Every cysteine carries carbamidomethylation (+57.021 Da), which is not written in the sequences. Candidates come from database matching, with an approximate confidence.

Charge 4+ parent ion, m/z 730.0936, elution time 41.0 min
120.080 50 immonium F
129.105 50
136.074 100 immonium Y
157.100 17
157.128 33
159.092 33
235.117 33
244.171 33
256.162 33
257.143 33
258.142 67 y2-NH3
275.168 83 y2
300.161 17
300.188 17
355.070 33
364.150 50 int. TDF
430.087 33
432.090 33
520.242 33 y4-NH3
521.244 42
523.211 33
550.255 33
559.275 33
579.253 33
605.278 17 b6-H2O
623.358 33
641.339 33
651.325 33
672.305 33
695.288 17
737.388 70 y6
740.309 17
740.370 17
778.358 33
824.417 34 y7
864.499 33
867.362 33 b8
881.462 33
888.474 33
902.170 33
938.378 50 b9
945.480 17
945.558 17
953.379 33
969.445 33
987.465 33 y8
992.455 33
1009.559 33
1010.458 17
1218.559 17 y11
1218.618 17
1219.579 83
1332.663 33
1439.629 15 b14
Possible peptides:
  GIMGYTEDAVVSTDFLGSSYSSIFDQK, probability 90%
Mass error: +2.7 ppm | Cleavages seen: 8 of 26 | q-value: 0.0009 | Observed mass: 2916.345 Da | Residues the ladder does not order: G1-D8, V10-D14, F15-L16, G17-S19, S22-D25, Q26-K27

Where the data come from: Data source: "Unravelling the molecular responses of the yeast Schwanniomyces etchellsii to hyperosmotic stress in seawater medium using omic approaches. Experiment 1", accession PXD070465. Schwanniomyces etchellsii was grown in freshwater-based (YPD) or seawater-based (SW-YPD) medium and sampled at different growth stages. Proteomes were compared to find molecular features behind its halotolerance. Sample details: organism: Schwanniomyces etchellsii; strain: CECT 11406; material: yeast cells. Proteins were digested with trypsin. Measured on TripleTOF 6600+.